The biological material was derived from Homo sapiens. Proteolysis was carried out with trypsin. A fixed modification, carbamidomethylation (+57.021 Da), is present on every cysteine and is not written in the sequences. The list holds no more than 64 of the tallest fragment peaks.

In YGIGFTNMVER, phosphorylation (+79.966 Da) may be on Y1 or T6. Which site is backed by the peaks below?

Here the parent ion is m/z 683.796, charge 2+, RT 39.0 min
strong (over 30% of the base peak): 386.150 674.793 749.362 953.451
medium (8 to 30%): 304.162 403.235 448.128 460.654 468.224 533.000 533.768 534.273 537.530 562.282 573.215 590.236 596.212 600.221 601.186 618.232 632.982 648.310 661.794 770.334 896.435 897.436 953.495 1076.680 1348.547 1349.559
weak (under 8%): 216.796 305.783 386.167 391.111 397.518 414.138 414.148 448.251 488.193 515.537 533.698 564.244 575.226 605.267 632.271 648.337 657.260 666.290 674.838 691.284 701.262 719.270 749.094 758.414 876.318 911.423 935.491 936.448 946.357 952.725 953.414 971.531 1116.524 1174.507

Y(ph)GIGFTNMVER, with Y1 as the site. A modification at Y1 accounts for y10(2+) at 562.282, y6 at 749.362 and y8 at 953.451, whereas one at T6 does not.

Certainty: 0.99
Labelled peaks: y2 (304.16), a3 (386.15), y3 (403.24), b3 (414.14), y8-H2O(2+) (468.22), y9(2+) (533.77), y4 (534.27), y10(2+) (562.28), a5 (590.24), b5-H2O (600.22), b5 (618.23), y5 (648.31), p-H2O(2+) (674.79), a6 (691.28), b6-H2O (701.26), b6 (719.27), y6 (749.36), y7 (896.44), b8-H2O (946.36), y8 (953.45)